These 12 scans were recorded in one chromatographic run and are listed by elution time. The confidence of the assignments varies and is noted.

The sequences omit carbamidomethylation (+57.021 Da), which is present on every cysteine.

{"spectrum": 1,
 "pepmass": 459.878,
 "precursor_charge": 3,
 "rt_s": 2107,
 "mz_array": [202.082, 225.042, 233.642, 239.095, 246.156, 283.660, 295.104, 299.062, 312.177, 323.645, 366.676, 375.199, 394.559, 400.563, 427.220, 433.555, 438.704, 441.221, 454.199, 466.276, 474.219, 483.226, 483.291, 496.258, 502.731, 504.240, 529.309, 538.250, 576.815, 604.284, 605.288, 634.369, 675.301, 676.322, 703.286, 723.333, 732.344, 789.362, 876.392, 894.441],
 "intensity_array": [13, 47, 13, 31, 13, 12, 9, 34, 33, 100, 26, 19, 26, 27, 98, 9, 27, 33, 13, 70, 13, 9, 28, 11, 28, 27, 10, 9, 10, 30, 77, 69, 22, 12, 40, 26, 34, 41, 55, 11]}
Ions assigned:
| m/z | ion |
|---|---|
| 312.177 | y(2) |
| 441.221 | y(3) |
| 604.284 | y(4) |
| 732.344 | y(6) |
| 366.676 | y(6)^2+ |
| 789.362 | y(7) |
| 876.392 | y(8) |
| 438.704 | y(8)^2+ |
| 474.219 | y(9)^2+ |
| 502.731 | y(10)^2+ |
| 538.250 | y(11)^2+ |
| 202.082 | b(2) |
| 454.199 | prec-NH3^3+ |
Candidate: NSTAGASGGAYEHR
P(correct): 99%
Other contenders: -

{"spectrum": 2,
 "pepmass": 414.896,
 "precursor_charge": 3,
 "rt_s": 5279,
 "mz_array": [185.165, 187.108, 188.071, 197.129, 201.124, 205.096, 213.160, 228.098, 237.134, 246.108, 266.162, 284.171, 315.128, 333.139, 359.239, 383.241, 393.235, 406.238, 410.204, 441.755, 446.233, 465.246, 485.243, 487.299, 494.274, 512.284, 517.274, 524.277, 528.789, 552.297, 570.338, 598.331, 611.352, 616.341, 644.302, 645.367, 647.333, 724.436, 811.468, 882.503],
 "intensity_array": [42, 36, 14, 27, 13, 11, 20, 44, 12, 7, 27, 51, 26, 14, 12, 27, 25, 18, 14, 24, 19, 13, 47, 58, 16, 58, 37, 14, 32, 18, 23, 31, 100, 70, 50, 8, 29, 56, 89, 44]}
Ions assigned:
| m/z | ion |
|---|---|
| 284.171 | y(2) |
| 383.241 | y(3) |
| 512.284 | y(4) |
| 611.352 | y(5) |
| 724.436 | y(6) |
| 811.468 | y(7) |
| 406.238 | y(7)^2+ |
| 882.503 | y(8) |
| 441.755 | y(8)^2+ |
| 528.789 | y(10)^2+ |
| 187.108 | b(2) |
| 266.162 | y(2)-H2O |
| 494.274 | y(4)-H2O |
| 185.165 | internal LV-CO |
| 201.124 | internal SL |
| 213.160 | internal LV |
| 228.098 | internal SSA-H2O |
| 237.134 | internal VH |
| 246.108 | internal SSA |
| 333.139 | internal SSAS |
| 465.246 | internal VEVH |
Candidate: SVSSASLVEVHK
P(correct): 99%
Other contenders: -

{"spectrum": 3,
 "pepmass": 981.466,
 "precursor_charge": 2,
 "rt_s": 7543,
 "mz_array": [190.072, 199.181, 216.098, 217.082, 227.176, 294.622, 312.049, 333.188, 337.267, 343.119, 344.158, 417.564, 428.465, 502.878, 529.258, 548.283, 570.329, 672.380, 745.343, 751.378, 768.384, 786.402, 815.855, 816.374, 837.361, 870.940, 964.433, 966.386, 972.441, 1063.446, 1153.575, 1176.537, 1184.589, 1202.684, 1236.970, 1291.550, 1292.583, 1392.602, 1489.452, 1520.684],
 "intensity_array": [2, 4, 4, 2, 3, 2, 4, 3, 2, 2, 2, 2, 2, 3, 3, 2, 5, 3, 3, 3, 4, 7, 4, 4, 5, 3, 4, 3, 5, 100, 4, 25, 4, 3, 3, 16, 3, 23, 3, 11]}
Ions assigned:
| m/z | ion |
|---|---|
| 333.188 | y(3) |
| 548.283 | y(5) |
| 837.361 | y(7) |
| 966.386 | y(8) |
| 1063.446 | y(9) |
| 1176.537 | y(10) |
| 1291.550 | y(11) |
| 1392.602 | y(12) |
| 1520.684 | y(13) |
| 227.176 | b(2) |
| 570.329 | b(5) |
| 786.402 | b(7) |
| 815.855 | y(14)-H2O^2+ |
| 768.384 | b(7)-H2O |
| 199.181 | a(2) |
| 972.441 | prec-H2O^2+ |
| 216.098 | internal SQ |
| 217.082 | internal TD |
| 344.158 | internal SQQ |
Candidate: LLSQQTDLPECEQSSAR
P(correct): 99%
Other contenders: -

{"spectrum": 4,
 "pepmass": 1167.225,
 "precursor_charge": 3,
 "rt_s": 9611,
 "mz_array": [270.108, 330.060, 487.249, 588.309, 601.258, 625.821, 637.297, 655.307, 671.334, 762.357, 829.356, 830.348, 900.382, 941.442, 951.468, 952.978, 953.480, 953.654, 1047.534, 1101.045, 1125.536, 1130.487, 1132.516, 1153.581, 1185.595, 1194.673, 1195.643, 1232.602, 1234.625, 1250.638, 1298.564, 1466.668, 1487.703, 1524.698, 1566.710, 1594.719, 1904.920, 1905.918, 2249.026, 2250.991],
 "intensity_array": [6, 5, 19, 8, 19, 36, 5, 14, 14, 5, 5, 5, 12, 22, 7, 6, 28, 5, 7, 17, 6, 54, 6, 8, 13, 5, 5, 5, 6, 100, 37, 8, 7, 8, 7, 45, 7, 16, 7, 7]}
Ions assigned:
| m/z | ion |
|---|---|
| 487.249 | y(5) |
| 671.334 | y(7) |
| 1153.581 | y(12) |
| 1250.638 | y(13) |
| 625.821 | y(13)^2+ |
| 1904.920 | y(20) |
| 952.978 | y(20)^2+ |
| 1101.045 | y(24)^2+ |
| 601.258 | b(5) |
| 829.356 | b(7) |
| 900.382 | b(8) |
| 1130.487 | b(10) |
| 1298.564 | b(12) |
| 1466.668 | b(14) |
| 762.357 | b(15)^2+ |
| 1594.719 | b(16) |
| 2249.026 | b(23) |
| 270.108 | internal PGD |
| 953.480 | y(20)^2+ isotope |
| 1905.918 | y(20) isotope |
Candidate: DRAEEPMATEPAPAGAPGDLGSQPPAAKDPSPSVQG isolated at M+1
P(correct): 90%
Other contenders: -

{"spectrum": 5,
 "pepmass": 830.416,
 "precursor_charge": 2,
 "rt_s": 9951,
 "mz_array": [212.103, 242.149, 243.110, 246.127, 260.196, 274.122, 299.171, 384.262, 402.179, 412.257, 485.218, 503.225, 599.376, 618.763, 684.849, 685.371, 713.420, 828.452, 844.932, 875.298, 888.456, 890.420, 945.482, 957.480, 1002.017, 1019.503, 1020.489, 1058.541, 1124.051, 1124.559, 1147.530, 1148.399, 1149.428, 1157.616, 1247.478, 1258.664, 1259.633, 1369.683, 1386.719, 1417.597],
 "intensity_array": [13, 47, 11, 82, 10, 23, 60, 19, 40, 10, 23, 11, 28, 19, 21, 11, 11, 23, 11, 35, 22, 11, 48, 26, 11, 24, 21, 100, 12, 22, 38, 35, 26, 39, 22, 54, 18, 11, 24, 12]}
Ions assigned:
| m/z | ion |
|---|---|
| 260.196 | y(2) |
| 599.376 | y(5) |
| 713.420 | y(6) |
| 828.452 | y(7) |
| 957.480 | y(8) |
| 1058.541 | y(9) |
| 1157.616 | y(10) |
| 1258.664 | y(11) |
| 1386.719 | y(12) |
| 274.122 | b(2) |
| 402.179 | b(3) |
| 503.225 | b(4) |
| 1369.683 | y(12)-NH3 |
| 684.849 | y(12)-H2O^2+ |
| 485.218 | b(4)-H2O |
| 246.127 | a(2) |
| 212.103 | internal NP |
| 242.149 | internal LQ |
Candidate: CLQTVTEDNPELLK
P(correct): 99%
Other contenders: -

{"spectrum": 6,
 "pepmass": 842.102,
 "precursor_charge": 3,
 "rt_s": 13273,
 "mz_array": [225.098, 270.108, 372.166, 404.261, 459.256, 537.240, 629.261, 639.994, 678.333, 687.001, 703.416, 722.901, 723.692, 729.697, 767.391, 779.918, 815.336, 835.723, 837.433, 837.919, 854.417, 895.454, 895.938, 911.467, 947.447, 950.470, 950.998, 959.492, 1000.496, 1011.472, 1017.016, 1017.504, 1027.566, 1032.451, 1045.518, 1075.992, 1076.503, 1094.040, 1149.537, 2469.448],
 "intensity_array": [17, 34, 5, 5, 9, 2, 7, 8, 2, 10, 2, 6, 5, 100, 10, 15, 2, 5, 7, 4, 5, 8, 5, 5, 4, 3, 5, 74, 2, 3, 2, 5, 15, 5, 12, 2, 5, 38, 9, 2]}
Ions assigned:
| m/z | ion |
|---|---|
| 404.261 | y(3) |
| 703.416 | y(6) |
| 722.901 | y(13)^2+ |
| 779.918 | y(14)^2+ |
| 837.433 | y(15)^2+ |
| 959.492 | y(17)^2+ |
| 1017.016 | y(18)^2+ |
| 1045.518 | y(19)^2+ |
| 1094.040 | y(20)^2+ |
| 729.697 | y(20)^3+ |
| 767.391 | y(21)^3+ |
| 950.470 | y(17)-H2O^2+ |
| 950.998 | y(17)-NH3^2+ |
| 1149.537 | b(11)-H2O |
| 270.108 | internal PGD |
| 629.261 | internal PGDPFD |
Candidate: (pyro)-QILPGDPFDNSSRPSQVVAETRK
P(correct): 90%
Other contenders: -

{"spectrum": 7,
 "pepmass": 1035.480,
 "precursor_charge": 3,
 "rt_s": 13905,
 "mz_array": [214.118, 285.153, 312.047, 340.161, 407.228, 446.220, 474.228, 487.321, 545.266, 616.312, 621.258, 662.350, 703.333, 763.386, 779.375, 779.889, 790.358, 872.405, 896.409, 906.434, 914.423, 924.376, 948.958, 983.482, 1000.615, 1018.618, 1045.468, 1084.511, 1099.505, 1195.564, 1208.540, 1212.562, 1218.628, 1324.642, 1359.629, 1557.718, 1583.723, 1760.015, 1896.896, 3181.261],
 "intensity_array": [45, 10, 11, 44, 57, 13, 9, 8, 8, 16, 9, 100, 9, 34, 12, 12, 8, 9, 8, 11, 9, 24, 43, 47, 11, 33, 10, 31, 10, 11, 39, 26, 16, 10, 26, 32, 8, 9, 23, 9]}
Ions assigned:
| m/z | ion |
|---|---|
| 407.228 | y(3) |
| 662.350 | y(6) |
| 763.386 | y(7) |
| 983.482 | y(9) |
| 1084.511 | y(10) |
| 1212.562 | y(11) |
| 1359.629 | y(12) |
| 1557.718 | y(14) |
| 779.375 | y(14)^2+ |
| 1896.896 | y(18) |
| 948.958 | y(18)^2+ |
| 214.118 | b(3) |
| 285.153 | b(4) |
| 616.312 | b(7) |
| 703.333 | b(8) |
| 914.423 | b(10) |
| 1045.468 | b(11) |
| 1208.540 | b(12) |
| 1195.564 | y(11)-NH3 |
| 896.409 | b(10)-H2O |
| 340.161 | internal PGAN |
| 474.228 | internal PTFQ |
Candidate: AAAAPAYSPNMYPGANPTFQTGYTPGTPYK
P(correct): 90%
Other contenders: -

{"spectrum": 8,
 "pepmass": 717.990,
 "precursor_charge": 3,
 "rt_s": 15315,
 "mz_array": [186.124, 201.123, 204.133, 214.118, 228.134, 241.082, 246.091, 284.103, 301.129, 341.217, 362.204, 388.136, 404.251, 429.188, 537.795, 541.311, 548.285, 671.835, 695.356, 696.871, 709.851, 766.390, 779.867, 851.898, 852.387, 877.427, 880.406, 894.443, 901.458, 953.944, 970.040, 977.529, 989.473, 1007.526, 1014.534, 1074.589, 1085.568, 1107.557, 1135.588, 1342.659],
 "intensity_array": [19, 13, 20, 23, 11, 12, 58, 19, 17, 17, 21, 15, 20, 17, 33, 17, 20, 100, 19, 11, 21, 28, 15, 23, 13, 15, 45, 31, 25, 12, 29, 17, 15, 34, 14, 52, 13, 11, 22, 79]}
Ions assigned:
| m/z | ion |
|---|---|
| 204.133 | y(2) |
| 404.251 | y(4) |
| 541.311 | y(5) |
| 901.458 | y(8) |
| 1014.534 | y(9) |
| 1085.568 | y(10) |
| 1342.659 | y(12) |
| 671.835 | y(12)^2+ |
| 779.867 | y(14)^2+ |
| 851.898 | y(16)^2+ |
| 880.406 | y(17)^2+ |
| 953.944 | y(18)^2+ |
| 989.473 | y(19)^2+ |
| 246.091 | b(2) |
| 186.124 | y(2)-H2O |
| 362.204 | y(7)-H2O^2+ |
| 201.123 | internal SL |
Candidate: (carb)-MAFGGSSEPCALCSLHSIGK
P(correct): 99%
Other contenders: -

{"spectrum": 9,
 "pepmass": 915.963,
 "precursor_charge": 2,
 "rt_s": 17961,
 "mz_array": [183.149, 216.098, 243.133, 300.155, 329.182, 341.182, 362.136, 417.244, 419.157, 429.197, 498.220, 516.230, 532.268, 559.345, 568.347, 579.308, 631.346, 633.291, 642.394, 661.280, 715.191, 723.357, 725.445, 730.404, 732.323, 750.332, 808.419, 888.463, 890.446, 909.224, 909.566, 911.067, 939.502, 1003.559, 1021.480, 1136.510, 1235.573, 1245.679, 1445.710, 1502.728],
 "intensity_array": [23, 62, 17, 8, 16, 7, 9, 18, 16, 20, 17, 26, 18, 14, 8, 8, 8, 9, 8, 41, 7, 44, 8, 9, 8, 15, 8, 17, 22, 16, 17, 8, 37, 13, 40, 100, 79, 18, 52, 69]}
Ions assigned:
| m/z | ion |
|---|---|
| 417.244 | y(3) |
| 532.268 | y(4) |
| 631.346 | y(5) |
| 730.404 | y(6) |
| 890.446 | y(7) |
| 1021.480 | y(8) |
| 1136.510 | y(9) |
| 1235.573 | y(10) |
| 1445.710 | y(12) |
| 723.357 | y(12)^2+ |
| 1502.728 | y(13) |
| 808.419 | y(14)^2+ |
| 216.098 | b(2) |
| 329.182 | b(3) |
| 579.308 | b(6)-NH3 |
| 243.133 | internal LE |
Candidate: TNLGPIVDMCVVDLER
P(correct): 99%
Other contenders: -

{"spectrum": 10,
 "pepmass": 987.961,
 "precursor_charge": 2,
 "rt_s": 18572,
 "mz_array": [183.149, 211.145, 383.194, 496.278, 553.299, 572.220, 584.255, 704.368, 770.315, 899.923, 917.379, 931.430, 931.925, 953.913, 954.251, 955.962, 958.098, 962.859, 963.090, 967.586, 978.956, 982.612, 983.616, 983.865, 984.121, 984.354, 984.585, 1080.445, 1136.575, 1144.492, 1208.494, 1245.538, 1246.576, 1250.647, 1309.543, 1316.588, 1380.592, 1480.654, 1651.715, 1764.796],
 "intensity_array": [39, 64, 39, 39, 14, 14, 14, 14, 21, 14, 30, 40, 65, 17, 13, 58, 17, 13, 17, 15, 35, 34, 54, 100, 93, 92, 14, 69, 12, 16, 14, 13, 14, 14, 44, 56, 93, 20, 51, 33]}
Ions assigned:
| m/z | ion |
|---|---|
| 584.255 | y(4) |
| 770.315 | y(6) |
| 917.379 | y(7) |
| 1080.445 | y(8) |
| 1208.494 | y(9) |
| 1309.543 | y(10) |
| 1380.592 | y(11) |
| 1651.715 | y(14) |
| 1764.796 | y(15) |
| 931.430 | y(16)^2+ |
| 211.145 | b(2) |
| 496.278 | b(5) |
| 1316.588 | y(11)-CH4SO |
| 183.149 | a(2) |
| 978.956 | prec-H2O^2+ |
| 383.194 | internal PIGD |
| 553.299 | internal PIGDVA |
| 931.925 | y(16)^2+ isotope |
Candidate: LPIGDVATQYFADRDM(ox)F
P(correct): 90%
Other contenders: -

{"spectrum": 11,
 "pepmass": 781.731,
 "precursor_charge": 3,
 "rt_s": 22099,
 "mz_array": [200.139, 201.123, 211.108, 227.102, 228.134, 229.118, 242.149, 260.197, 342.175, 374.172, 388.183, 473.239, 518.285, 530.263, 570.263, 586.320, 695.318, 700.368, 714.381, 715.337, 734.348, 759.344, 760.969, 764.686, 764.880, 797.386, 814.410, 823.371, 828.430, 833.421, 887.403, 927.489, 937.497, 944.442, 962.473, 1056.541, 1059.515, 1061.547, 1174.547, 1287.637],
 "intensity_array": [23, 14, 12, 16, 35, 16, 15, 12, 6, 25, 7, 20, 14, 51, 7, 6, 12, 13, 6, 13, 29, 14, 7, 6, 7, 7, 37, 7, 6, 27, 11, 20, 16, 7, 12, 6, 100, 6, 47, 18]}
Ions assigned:
| m/z | ion |
|---|---|
| 260.197 | y(2) |
| 518.285 | y(4) |
| 734.348 | y(6) |
| 833.421 | y(7) |
| 962.473 | y(8) |
| 1059.515 | y(9) |
| 530.263 | y(9)^2+ |
| 1174.547 | y(10) |
| 1287.637 | y(11) |
| 764.880 | y(13)^2+ |
| 228.134 | b(2) |
| 342.175 | b(3) |
| 715.337 | b(6) |
| 814.410 | b(7) |
| 927.489 | b(8) |
| 944.442 | y(8)-H2O |
| 211.108 | b(2)-NH3 |
| 797.386 | b(7)-NH3 |
| 200.139 | a(2) |
| 201.123 | internal VT |
| 227.102 | internal PE |
| 229.118 | internal EV |
| 242.149 | internal LQ |
| 374.172 | internal PFE |
| 473.239 | internal PFEV |
| 586.320 | internal PFEVL |
| 714.381 | internal PFEVLQ |
Candidate: NLNPFEVLQIDPEVTDEEIK isolated at M+1
P(correct): 80%
Other contenders: NLNPFEVLQ(deam)IDPEVTDEEIK (confidence 10%)

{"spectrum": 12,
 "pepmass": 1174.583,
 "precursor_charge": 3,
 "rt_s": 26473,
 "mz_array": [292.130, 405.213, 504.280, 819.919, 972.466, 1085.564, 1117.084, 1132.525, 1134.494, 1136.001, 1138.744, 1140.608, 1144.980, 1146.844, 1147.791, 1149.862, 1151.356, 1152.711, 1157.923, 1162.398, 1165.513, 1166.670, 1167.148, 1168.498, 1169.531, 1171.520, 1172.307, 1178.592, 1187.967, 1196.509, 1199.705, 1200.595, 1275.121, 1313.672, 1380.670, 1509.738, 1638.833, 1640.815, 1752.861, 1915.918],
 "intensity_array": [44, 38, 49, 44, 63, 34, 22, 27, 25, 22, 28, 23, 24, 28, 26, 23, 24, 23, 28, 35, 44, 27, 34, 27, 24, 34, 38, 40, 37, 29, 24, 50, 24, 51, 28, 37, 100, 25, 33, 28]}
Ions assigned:
| m/z | ion |
|---|---|
| 972.466 | y(8) |
| 1085.564 | y(9) |
| 1200.595 | y(10) |
| 1313.672 | y(11) |
| 1638.833 | y(14) |
| 819.919 | y(14)^2+ |
| 1752.861 | y(15) |
| 1915.918 | y(16) |
| 1275.121 | y(22)^2+ |
| 1509.738 | y(26)^2+ |
| 292.130 | b(3) |
| 405.213 | b(4) |
| 504.280 | b(5) |
Candidate: SFGLVIQ(deam)QVFDNGSIYNPEVLDITEETLHSR
P(correct): 35%
Other contenders: SFGLVIQQ(deam)VFDNGSIYNPEVLDITEETLHSR (confidence 30%); SFGLVIQQVFDN(deam)GSIYNPEVLDITEETLHSR (confidence 20%)

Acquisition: The sample was obtained from Homo sapiens. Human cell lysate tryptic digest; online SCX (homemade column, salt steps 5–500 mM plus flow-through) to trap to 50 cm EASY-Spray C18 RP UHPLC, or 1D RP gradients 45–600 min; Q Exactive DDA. Experimental condition: material: cell lysate tryptic digest; method: 1D RP UHPLC-MS/MS, 480 min gradient. The method of fragmentation was HCD.